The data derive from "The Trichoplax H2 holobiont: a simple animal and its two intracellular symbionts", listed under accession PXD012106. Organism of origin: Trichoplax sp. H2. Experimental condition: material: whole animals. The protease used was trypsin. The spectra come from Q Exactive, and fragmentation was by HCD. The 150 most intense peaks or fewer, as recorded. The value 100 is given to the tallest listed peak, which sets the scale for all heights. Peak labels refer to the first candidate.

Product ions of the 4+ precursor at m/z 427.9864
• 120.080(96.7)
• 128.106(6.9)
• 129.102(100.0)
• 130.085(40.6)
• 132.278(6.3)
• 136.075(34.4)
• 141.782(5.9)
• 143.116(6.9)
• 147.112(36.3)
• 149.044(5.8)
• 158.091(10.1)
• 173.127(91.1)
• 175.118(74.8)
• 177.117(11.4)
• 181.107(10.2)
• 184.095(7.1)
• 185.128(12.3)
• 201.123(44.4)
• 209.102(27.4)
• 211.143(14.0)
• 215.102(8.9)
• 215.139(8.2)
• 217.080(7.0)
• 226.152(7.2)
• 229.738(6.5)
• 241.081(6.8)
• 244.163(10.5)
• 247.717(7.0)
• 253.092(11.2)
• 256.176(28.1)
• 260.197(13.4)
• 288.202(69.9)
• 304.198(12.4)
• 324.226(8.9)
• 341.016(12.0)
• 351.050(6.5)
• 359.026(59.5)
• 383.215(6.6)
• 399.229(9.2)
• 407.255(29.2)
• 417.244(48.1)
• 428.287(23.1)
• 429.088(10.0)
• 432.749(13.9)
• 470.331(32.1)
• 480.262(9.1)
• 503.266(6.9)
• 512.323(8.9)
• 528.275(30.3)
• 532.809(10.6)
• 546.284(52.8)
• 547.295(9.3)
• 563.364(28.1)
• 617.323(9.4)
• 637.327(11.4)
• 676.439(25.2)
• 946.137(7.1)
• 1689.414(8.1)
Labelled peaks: 158.091 -> y1-NH3+; 173.127 -> a2+; 175.118 -> y1+; 201.123 -> b2+; 244.163 -> a3+; 288.202 -> y2+; 383.215 -> b7++; 399.229 -> y3-H2O+; 417.244 -> y3+; 432.749 -> b8++; 528.275 -> y4-H2O+; 546.284 -> y4+; 617.323 -> y5+; 637.327 -> b6+
Possible sequences:
- SIAHDIKVDLAEEIR: 0.99
PTMs: none | Elemental formula: C74H125N21O25 | Precursor mass error: +0.6 ppm | Cleavages seen: 9 of 14 | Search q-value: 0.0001 | Source protein: TMC domain-containing protein (TRIADDRAFT_53750, B3RQ24) | Neutral mass: 1707.916 Da